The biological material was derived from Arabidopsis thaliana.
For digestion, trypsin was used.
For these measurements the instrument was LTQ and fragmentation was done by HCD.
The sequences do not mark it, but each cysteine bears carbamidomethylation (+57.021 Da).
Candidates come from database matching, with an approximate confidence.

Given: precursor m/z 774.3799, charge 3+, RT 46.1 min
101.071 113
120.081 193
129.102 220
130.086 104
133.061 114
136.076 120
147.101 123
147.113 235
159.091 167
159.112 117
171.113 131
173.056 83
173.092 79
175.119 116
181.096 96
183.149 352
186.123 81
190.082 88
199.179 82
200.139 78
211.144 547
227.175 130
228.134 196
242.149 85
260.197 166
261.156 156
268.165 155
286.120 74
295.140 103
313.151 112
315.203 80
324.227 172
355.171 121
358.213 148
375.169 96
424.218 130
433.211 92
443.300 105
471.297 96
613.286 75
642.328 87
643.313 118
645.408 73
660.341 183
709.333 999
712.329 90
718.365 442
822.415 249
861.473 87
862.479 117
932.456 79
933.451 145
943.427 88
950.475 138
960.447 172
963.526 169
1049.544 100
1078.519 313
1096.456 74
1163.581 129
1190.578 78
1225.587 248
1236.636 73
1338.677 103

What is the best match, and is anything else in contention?
ATLM[Oxidation]NIADNPTNVQLPGMYNK - almost certain, 99%

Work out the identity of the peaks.
y1+ = 147.11; y2+ = 261.16; y3+ = 424.22; y6+ = 709.33; y6++ = 355.17; y7+ = 822.42; y8+ = 950.48; y9+ = 1049.54; y10+ = 1163.58; b2+ = 173.09; b4+ = 433.21; b6+ = 660.34; b9+ = 960.45; y1-H2O+ = 129.10; y1-NH3+ = 130.09; y8-NH3+ = 933.45; b3-H2O+ = 268.17; b6-H2O+ = 642.33; b6-NH3+ = 643.31; a9+ = 932.46; PGM internal = 286.12; NPT-H2O internal = 295.14; NPT internal = 313.15; LM[Oxidation]N internal = 375.17; imm(Q) = 101.07; imm(Y) = 136.08